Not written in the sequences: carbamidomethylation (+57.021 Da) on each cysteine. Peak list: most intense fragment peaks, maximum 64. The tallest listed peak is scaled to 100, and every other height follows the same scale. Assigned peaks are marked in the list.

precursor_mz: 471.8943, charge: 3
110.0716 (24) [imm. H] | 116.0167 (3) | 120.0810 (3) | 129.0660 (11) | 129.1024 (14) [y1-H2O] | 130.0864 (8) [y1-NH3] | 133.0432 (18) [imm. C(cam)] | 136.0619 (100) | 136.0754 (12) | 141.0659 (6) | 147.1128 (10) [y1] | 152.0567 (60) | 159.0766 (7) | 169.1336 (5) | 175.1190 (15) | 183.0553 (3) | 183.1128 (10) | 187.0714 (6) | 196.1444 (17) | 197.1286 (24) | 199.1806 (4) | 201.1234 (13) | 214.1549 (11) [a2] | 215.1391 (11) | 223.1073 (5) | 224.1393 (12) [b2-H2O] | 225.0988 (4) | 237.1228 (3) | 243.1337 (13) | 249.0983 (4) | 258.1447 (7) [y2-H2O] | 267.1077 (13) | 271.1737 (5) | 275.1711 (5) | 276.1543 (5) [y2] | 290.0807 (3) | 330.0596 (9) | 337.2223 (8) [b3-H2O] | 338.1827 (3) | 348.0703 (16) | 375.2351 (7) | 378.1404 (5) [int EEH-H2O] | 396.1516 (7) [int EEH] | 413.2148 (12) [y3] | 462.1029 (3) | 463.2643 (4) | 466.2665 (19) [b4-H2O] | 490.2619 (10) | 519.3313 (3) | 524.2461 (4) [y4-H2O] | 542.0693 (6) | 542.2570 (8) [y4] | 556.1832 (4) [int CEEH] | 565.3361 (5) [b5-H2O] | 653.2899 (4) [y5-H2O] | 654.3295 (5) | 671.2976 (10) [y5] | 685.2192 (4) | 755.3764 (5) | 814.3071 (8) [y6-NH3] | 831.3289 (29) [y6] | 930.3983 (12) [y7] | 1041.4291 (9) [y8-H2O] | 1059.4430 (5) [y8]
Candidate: QIIEVCEEHEK
How sure: secure, 99%
PTMs: only the fixed ones | Mass error: +0.3 ppm | Matched intensity: 37% | Backbone bonds with an ion: 8 of 10 | Precursor neutral mass: 1412.661 Da | Residues the ladder does not order: Q1-I3

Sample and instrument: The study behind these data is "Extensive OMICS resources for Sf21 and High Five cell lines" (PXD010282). Organisms in this study: Spodoptera frugiperda and Trichoplusia ni. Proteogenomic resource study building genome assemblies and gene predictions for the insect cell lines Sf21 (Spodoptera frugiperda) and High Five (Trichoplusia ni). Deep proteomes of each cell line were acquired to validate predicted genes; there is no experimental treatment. Recorded for this sample: strain: Sf21; material: cells; extract: tryptic peptides, high pH reversed-phase prefractionated; method: MaxQuant Andromeda peak list, HCD FTMS. Protein cleavage by trypsin. Fragments with a clear isotope pattern were recalculated as singly charged ions.